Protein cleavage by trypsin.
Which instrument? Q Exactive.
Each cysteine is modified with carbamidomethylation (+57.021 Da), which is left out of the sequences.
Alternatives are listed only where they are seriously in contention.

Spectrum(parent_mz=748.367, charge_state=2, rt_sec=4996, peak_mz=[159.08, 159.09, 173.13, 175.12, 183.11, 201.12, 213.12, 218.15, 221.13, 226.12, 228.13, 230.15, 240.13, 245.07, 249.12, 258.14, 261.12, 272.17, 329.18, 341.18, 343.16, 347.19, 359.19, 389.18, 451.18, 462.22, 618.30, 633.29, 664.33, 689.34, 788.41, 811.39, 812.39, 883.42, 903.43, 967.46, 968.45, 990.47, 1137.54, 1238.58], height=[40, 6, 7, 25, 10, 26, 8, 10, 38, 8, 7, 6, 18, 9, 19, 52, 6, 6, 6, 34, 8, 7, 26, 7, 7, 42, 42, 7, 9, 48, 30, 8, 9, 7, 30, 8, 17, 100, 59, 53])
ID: TGVTFSDVAGVDEAK
ID confidence: 99%
Elemental formula: C64H102N16O25
Calculated mass: 1494.7202 Da
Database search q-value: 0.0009
Neutral mass: 1494.719 Da
Stretches of unproven order: T1-G2, G10-V11, A14-K15
Interpreted peaks: 218.15 -> y2 | 347.19 -> y3 | 462.22 -> y4 | 618.30 -> y6 | 689.34 -> y7 | 788.41 -> y8 | 903.43 -> y9 | 990.47 -> y10 | 1137.54 -> y11 | 1238.58 -> y12 | 159.08 -> b2 | 258.14 -> b3 | 359.19 -> b4 | 201.12 -> y2-NH3 | 329.18 -> y3-H2O | 240.13 -> b3-H2O | 341.18 -> b4-H2O | 230.15 -> a3 | 221.13 -> internal TF-CO | 228.13 -> internal VAG | 245.07 -> internal DE | 249.12 -> internal TF | 343.16 -> internal DVAG | 451.18 -> internal TFSD